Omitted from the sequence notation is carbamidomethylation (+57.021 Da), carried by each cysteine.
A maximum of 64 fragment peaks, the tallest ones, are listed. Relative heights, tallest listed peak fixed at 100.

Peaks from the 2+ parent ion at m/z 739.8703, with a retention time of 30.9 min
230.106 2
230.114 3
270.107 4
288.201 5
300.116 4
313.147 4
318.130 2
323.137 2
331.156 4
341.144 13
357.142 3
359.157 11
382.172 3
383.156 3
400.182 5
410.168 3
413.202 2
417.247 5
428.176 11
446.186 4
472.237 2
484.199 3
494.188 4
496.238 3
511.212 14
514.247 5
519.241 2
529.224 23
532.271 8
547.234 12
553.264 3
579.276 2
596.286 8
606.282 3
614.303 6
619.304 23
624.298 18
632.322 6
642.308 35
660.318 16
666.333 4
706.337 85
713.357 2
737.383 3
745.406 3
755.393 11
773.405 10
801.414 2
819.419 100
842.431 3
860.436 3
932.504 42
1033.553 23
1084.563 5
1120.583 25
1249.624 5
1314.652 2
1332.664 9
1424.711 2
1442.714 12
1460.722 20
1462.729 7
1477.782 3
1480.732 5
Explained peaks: 230.114: b3, 288.201: y2, 318.130: int. TES, 341.144: b4-H2O, 359.157: b4, 417.247: y3, 428.176: b5-H2O, 446.186: b5, 519.241: a6, 529.224: b6-H2O, 532.271: y4, 547.234: b6, 619.304: y5, 632.322: a7, 642.308: b7-H2O, 660.318: b7, 706.337: y6, 745.406: a8, 755.393: b8-H2O, 773.405: b8, 801.414: y7-H2O, 819.419: y7, 842.431: b9-H2O, 860.436: b9, 932.504: y8, 1033.553: y9, 1120.583: y10, 1249.624: y11, 1332.664: y12-H2O
Putative peptide: AGTESTIISSDELR
P(correct): 99%
Other possibilities: none
Molecular formula: C60H103N17O26
Monoisotopic mass: 1477.7260 Da
Matched intensity: 74%
Bond coverage: 10 of 13
From protein: L-lysine 6-oxidase (CCNA_00591, A0A0H3C436)

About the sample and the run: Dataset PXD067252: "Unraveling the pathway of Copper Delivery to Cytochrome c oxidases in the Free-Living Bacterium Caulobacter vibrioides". The origin of the sample is Caulobacter vibrioides NA1000. Experimental condition: strain: NA1000; material: whole cells. Digested with trypsin. The instrument was timsTOF Pro.